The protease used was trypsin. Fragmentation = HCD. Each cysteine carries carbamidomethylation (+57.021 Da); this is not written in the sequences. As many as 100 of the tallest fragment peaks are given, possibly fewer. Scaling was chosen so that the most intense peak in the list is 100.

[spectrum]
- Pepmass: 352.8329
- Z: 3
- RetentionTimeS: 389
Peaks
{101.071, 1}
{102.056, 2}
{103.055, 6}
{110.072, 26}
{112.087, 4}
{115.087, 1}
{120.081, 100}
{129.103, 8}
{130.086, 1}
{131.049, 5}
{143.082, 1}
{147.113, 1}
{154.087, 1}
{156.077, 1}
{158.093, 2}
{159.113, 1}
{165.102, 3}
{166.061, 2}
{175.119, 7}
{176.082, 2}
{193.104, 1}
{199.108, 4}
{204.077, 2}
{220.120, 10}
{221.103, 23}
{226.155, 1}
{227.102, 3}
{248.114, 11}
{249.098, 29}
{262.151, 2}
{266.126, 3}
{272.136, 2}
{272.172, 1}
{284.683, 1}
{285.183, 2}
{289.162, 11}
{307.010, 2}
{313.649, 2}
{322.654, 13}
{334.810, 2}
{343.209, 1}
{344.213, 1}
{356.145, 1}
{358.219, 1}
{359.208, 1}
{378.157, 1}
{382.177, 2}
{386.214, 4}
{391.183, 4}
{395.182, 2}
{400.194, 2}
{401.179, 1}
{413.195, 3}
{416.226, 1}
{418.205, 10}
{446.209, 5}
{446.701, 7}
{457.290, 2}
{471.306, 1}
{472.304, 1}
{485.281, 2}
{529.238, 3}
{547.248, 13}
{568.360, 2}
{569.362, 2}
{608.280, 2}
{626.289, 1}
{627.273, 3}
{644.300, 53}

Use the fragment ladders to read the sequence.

With m/z 352.8329 and charge 3+, the precursor has a neutral mass of 1055.477 Da.

y ladder, read from the C-terminal end, beginning with water plus a proton (19.018):
y1 175.119: +156.101 = R
y2 289.162: +114.043 = N
y3 418.205: +129.043 = E
y4 547.248: +129.043 = E
y5 644.300: +97.052 = P
Remainder from the last y ion to MH+: 412.18 = a stretch of undetermined residues

So far the sequence reads [gap 412.18]PEENR, with masses in place of the unread parts.

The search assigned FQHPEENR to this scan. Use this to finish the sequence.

412.18 Da is FQH, whose residues add up to 412.186.
Calculated mass 1055.478 Da; observed 1055.477 Da.

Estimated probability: 0.99
Marked peaks: 101.07 -> immonium Q; 102.06 -> immonium E; 110.07 -> immonium H; 112.09 -> immonium R-NH3; 120.08 -> immonium F; 158.09 -> y1-NH3; 175.12 -> y1; 199.11 -> internal PE-CO; 227.10 -> internal PE; 266.13 -> internal QH; 272.14 -> y2-NH3; 289.16 -> y2; 313.65 -> y5-H2O^2; 322.65 -> y5^2; 356.15 -> internal PEE; 382.18 -> y6-H2O^2; 391.18 -> y6^2; 395.18 -> b3-H2O; 400.19 -> y3-H2O; 401.18 -> y3-NH3; 413.20 -> b3; 418.21 -> y3; 446.21 -> y7-H2O^2; 446.70 -> y7-NH3^2; 529.24 -> y4-H2O; 547.25 -> y4; 626.29 -> y5-H2O; 627.27 -> y5-NH3; 644.30 -> y5